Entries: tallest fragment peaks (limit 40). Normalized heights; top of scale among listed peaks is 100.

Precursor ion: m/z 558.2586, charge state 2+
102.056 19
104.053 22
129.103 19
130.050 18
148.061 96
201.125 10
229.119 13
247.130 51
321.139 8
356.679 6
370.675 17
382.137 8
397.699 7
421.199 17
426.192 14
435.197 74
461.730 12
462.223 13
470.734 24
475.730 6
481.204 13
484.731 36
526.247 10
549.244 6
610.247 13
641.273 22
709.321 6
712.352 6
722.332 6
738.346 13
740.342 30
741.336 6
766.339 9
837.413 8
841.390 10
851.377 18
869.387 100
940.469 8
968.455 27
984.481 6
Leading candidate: MKEHDVEVE [confident, 99%]
Theoretical neutral mass: 1114.4965 Da; Error: +5.5 ppm; Matched intensity: 78%; Cleavages seen: 5 of 8; Protein: ATP-dependent Clp protease ATP-binding subunit ClpC (SAMN02745219_02750, A0A1M6JZ95); Residues: 740-748; Neutral mass: 1114.503 Da; Specificity: one end was not made by the enzyme; Residues the ladder does not order: M1-H4
Interpreted peaks:
102.056 → imm. E
104.053 → imm. M
130.050 → y1-H2O+
148.061 → y1+
229.119 → y2-H2O+
247.130 → y2+
321.139 → b5++
370.675 → b6++
382.137 → internal EHD
426.192 → b7-H2O++
435.197 → b7++
475.730 → b8-H2O++
481.204 → internal EHDV
484.731 → b8++
526.247 → b4+
641.273 → b5+
709.321 → y6-H2O+
712.352 → a6+
722.332 → b6-H2O+
740.342 → b6+
841.390 → a7+
851.377 → b7-H2O+
869.387 → b7+
968.455 → b8+

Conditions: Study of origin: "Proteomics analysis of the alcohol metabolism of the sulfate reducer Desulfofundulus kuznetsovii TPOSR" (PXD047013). Sample organism: Desulfofundulus sp. TPOSR. The sample: strain: TPOSR (DSM 110707); genome: GCF_011393055.1; material: cells; treatment: methanol (20 mM) as electron donor; time: mid-exponential phase. The sample was digested using trypsin. The fragmentation method was HCD, and the measurements were made on Orbitrap Exploris 480.